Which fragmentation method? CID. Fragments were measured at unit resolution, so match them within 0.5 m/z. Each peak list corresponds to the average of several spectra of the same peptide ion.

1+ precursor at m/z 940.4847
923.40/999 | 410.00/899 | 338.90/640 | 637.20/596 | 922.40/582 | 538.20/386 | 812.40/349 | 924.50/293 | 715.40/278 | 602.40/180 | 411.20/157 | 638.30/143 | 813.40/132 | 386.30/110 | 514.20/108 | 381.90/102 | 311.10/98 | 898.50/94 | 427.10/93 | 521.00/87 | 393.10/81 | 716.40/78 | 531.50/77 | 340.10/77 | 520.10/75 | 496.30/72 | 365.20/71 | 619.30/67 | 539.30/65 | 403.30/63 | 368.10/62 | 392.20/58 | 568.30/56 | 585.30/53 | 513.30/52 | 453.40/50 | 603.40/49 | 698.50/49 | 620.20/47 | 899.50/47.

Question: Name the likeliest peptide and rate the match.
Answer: Q(pyro)NLAQVER
Probability: 99%
Lower-ranked matches: -

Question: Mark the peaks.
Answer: a3 = 311.10, b3 = 338.90, b4-H2O = 392.20, b4 = 410.00, y4-NH3 = 514.20, b5 = 538.20, b5 isotope = 539.30, y5 = 602.40, y5 isotope = 603.40, b6-H2O = 619.30, b6 = 637.20, b6 isotope = 638.30, y6 = 715.40, y6 isotope = 716.40, y7-NH3 = 812.40, y7-NH3 isotope = 813.40, parent-H2O = 922.40, parent-NH3 = 923.40